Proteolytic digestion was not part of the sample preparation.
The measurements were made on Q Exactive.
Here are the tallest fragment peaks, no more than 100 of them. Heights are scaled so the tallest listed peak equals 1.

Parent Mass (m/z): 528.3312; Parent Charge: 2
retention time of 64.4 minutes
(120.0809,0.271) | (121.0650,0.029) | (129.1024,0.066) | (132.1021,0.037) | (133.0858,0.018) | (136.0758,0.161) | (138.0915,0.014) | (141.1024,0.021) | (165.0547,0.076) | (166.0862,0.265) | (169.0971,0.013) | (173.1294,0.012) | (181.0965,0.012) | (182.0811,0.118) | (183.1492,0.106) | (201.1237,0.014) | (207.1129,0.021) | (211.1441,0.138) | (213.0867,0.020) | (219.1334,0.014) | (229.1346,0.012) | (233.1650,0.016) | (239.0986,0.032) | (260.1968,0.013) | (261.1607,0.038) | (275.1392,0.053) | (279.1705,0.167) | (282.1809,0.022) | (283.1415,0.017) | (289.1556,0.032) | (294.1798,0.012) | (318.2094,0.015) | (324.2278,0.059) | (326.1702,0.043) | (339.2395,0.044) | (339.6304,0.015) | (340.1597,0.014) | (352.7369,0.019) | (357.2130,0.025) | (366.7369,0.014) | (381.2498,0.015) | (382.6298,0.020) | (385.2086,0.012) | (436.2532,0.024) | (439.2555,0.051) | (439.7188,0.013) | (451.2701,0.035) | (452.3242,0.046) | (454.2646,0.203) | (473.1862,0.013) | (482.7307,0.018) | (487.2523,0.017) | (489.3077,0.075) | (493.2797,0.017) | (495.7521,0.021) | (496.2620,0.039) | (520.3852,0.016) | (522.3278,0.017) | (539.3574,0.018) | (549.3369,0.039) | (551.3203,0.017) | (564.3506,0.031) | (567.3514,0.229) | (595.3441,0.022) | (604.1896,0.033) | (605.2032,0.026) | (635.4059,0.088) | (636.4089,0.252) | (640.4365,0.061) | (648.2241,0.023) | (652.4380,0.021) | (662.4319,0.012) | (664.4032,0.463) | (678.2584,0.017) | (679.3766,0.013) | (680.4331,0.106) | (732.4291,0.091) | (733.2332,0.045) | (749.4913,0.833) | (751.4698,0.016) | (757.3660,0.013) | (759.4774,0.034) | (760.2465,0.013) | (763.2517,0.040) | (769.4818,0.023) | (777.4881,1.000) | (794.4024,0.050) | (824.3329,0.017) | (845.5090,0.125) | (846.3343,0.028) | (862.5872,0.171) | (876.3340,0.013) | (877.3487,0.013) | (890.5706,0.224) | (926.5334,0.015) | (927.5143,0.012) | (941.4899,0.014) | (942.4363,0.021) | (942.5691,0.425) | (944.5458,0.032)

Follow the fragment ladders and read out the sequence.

A neutral mass of 1054.648 Da follows from the precursor at m/z 528.3312 with charge 2+.

y ladder as read from the C-terminus, with water plus a proton (19.018) as the base:
y1 166.0862: +147.0684 = F
y2 279.1705: +113.0843 = L/I
y4 489.3077: +210.1372 = perhaps L/I + P (order unknown)
y6 732.4291: +243.1214 = perhaps D + K, or R + S (order unknown)
y7 845.5090: +113.0799 = L/I
y8 942.5691: +97.0601 = P
How far from the last y ion to MH+? 113.09 = L/I

The b ladder begins at 1.007 (a proton) and is read from the N-terminus:
b2 211.1441: +210.1368 = perhaps L/I + P (order unknown)
b3 324.2278: +113.0837 = L/I
b4 452.3242: +128.0964 = K
b5 567.3514: +115.0272 = D
b6 664.4032: +97.0518 = P
b7 777.4881: +113.0849 = L/I
b8 890.5706: +113.0825 = L/I
Going from the last b ion to the whole peptide (MH+ minus water): 147.07 = F

Matched to IPLKDPLLF, 1054.643 Da calc. Note that the steps do not separate L from I.

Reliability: 99%
Explained peaks: immonium F at 120.0809, y1 at 166.0862, a2 at 183.1492, b2 at 211.1441, int. DP at 213.0867, y2-H2O at 261.1607, y2 at 279.1705, b3 at 324.2278, int. DPL at 326.1702, int. PLK at 339.2395, int. LKD at 357.2130, int. DPLL at 439.2555, b4 at 452.3242, int. PLKD at 454.2646, y4 at 489.3077, a5 at 539.3574, b5-H2O at 549.3369, int. PLKDP at 551.3203, b5 at 567.3514, a6 at 636.4089, b6 at 664.4032, y6 at 732.4291, a7 at 749.4913, b7-H2O at 759.4774, b7 at 777.4881, y7 at 845.5090, b8 at 890.5706, y8 at 942.5691